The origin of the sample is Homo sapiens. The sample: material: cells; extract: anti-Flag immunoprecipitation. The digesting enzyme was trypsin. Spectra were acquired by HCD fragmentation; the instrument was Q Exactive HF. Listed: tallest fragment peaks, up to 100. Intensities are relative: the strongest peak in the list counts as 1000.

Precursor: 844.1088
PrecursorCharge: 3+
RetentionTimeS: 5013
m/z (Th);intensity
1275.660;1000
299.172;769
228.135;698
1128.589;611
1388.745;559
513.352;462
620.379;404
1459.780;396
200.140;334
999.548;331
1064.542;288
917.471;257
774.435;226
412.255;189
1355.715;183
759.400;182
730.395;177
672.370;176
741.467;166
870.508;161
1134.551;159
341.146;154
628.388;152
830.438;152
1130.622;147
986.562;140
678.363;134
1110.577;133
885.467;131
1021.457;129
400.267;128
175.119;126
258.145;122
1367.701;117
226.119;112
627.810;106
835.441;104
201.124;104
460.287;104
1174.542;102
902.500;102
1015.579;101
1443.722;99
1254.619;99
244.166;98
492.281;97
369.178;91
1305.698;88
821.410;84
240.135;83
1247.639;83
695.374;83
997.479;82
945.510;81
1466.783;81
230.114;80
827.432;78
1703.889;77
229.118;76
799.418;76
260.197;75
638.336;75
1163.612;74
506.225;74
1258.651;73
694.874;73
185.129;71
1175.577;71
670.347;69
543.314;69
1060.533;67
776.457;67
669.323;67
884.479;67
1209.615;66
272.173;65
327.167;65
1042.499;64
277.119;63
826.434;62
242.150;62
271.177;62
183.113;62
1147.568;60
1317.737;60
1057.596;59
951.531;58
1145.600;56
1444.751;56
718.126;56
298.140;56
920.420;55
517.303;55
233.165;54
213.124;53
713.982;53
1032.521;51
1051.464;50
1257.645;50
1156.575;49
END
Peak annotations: 175.119 = y1; 240.135 = b2-H2O; 258.145 = b2; 271.177 = y2-NH3; 327.167 = b3-H2O; 460.287 = y4; 543.314 = b5; 627.810 = b11²⁺; 672.370 = y6; 759.400 = y7; 827.432 = b7; 830.438 = y8; 917.471 = y9; 1064.542 = y10; 1145.600 = y11-H2O; 1163.612 = y11; 1254.619 = b11; 1367.701 = b12; 1466.783 = b13
Proposed peptides:
#1 (cam)-VTSVVFHPSQDLVFSASPDATIR [65%]